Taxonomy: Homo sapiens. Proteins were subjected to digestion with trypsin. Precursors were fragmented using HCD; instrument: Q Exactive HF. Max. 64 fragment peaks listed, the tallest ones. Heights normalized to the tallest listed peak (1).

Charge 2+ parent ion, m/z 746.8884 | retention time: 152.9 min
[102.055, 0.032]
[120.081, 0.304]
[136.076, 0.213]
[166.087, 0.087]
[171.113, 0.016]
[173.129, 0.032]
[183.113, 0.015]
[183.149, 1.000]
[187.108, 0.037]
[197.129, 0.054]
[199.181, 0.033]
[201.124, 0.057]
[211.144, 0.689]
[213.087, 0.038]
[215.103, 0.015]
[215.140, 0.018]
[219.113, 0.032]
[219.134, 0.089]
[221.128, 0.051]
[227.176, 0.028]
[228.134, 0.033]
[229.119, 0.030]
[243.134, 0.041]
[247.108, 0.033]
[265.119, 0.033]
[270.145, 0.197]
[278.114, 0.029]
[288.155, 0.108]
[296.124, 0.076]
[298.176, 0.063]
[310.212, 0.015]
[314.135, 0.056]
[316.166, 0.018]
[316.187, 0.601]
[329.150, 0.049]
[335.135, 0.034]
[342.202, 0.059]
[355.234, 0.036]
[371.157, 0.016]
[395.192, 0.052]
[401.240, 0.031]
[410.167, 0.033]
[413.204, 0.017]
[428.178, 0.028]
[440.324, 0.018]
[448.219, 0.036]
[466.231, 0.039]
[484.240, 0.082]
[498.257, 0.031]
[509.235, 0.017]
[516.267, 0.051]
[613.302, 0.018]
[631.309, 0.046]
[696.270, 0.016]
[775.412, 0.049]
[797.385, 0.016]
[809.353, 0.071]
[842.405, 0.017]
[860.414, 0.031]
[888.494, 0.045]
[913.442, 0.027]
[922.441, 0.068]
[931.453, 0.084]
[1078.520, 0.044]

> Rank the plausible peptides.
IGYNPDTVAFVPIS, 0.99

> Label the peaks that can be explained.
y2 219.134, y3 316.187, b2 171.113, b4 448.219, b8 860.414, b9 931.453, b10 1078.520, y2-H2O 201.124, y3-H2O 298.176, b3-H2O 316.166, b8-H2O 842.405, b9-H2O 913.442, internal PDT-H2O 296.124, internal VPI 310.212, internal PDT 314.135, internal GYN 335.135, internal PDTV 413.204, internal NPDT 428.178, internal PDTVA 484.240, internal PDTVAF 631.309, imm F 120.081, imm Y 136.076